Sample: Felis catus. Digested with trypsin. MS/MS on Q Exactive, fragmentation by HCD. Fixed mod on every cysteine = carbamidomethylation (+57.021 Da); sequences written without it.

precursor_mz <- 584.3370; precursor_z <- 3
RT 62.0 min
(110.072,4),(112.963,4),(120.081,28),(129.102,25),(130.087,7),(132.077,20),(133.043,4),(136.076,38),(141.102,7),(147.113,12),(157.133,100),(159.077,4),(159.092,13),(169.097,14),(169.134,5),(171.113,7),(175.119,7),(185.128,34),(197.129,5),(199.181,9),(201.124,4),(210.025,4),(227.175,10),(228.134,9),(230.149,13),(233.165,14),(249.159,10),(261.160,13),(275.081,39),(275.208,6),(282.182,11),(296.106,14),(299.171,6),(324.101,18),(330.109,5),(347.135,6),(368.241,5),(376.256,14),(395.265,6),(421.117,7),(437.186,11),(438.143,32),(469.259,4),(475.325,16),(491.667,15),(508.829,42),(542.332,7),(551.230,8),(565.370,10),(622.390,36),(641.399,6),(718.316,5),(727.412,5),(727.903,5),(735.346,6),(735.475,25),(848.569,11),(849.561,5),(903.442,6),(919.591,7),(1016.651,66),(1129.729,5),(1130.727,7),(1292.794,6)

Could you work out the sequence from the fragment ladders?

With a charge of 3+, the precursor at m/z 584.3370 amounts to 1749.989 Da as a neutral molecule.

y series, C-terminal residue first, counted from water plus a proton (19.018):
y1 147.113: +128.095 = K
y2 275.208: +128.095 = K
y3 376.256: +101.048 = T
y4 475.325: +99.069 = V
y5 622.390: +147.065 = F
y6 735.475: +113.085 = L/I
y7 848.569: +113.094 = L/I
y8 919.591: +71.022 = A
y9 1016.651: +97.060 = P
y10 1129.729: +113.078 = L/I
y11 1292.794: +163.065 = Y
Difference between MH+ and the last y ion: 458.20 = residues left unassigned

The b series is read from the N-terminus and starts from a proton (1.007):
b2 185.128: +184.121 = a gap that fits A + L/I (order open)
b3 299.171: +114.043 = N
b? 735.346: +436.175 = residues left unassigned
b? 903.442: +168.096 = a gap that fits A + P (order open)

The complement of y 1292.794 lies 160.04 from b 299.171: C(+57.02)

These steps get as far as (184.121 Da)NCYLPALLFVTKK, leaving the gaps open. I and L are not distinguished.

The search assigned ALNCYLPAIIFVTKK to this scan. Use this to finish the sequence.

AL accounts for the 184.121 gap (calc. 184.121).
Whole peptide: calculated 1749.985 Da, measured 1749.989.

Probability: 0.99
Annotation: {"imm F": 120.081, "y1-H2O": 129.102, "y1-NH3": 130.087, "imm C(cam)": 133.043, "imm Y": 136.076, "PA-CO internal": 141.102, "y1": 147.113, "a2": 157.133, "PA internal": 169.097, "b2": 185.128, "II-CO internal": 199.181, "VT internal": 201.124, "II internal": 227.175, "LN internal": 228.134, "TK internal": 230.149, "IF-CO internal": 233.165, "IF internal": 261.160, "NC internal": 275.081, "y2": 275.208, "LPA internal": 282.182, "CY-CO internal": 296.106, "b3": 299.171, "CY internal": 324.101, "y6^2": 368.241, "y3": 376.256, "LPAI internal": 395.265, "CYL internal": 437.186, "NCY internal": 438.143, "y4": 475.325, "y9^2": 508.829, "PAIIF internal": 542.332, "LNCY internal": 551.230, "y10^2": 565.370, "y5": 622.390, "PAIIFV internal": 641.399, "b6-NH3": 718.316, "b6": 735.346, "y6": 735.475, "y7": 848.569, "b8": 903.442, "y8": 919.591, "y9": 1016.651, "y10": 1129.729, "y11": 1292.794}